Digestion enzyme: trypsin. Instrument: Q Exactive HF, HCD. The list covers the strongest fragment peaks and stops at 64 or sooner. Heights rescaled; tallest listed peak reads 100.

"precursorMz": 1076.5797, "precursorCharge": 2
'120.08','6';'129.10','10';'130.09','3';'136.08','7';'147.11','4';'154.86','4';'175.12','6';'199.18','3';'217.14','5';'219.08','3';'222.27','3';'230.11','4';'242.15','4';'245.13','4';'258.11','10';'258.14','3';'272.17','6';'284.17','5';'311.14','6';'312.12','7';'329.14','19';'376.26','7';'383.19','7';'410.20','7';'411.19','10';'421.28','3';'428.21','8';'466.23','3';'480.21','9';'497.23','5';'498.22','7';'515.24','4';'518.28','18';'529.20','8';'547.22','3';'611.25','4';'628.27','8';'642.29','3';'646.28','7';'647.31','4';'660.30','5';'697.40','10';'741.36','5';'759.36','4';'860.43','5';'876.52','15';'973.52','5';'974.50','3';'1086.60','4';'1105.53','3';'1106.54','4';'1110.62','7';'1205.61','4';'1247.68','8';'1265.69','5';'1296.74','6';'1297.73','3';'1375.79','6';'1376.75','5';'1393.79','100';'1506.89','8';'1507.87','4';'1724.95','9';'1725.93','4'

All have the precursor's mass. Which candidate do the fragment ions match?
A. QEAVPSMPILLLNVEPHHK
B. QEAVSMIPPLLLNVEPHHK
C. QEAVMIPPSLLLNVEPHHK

Option B, QEAVSMIPPLLLNVEPHHK.

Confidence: 0.99
Assignments: 129.10 = y1-18 | 130.09 = y1-17 | 147.11 = y1 | 217.14 = int(MI-28) | 219.08 = int(SM) | 230.11 = a2 | 245.13 = int(MI) | 258.11 = b2 | 258.14 = int(AVS) | 284.17 = y2 | 311.14 = b3-18 | 312.12 = b3-17 | 329.14 = b3 | 410.20 = b4-18 | 411.19 = b4-17 | 421.28 = int(IPPL) | 428.21 = b4 | 497.23 = b5-18 | 498.22 = b5-17 | 515.24 = b5 | 518.28 = y4 | 628.27 = b6-18 | 646.28 = b6 | 647.31 = y5 | 697.40 = y12^2+ | 741.36 = b7-18 | 759.36 = b7 | 860.43 = y7 | 973.52 = y8 | 1086.60 = y9 | 1296.74 = y11 | 1375.79 = y12-18 | 1376.75 = y12-17 | 1393.79 = y12 | 1506.89 = y13 | 1724.95 = y15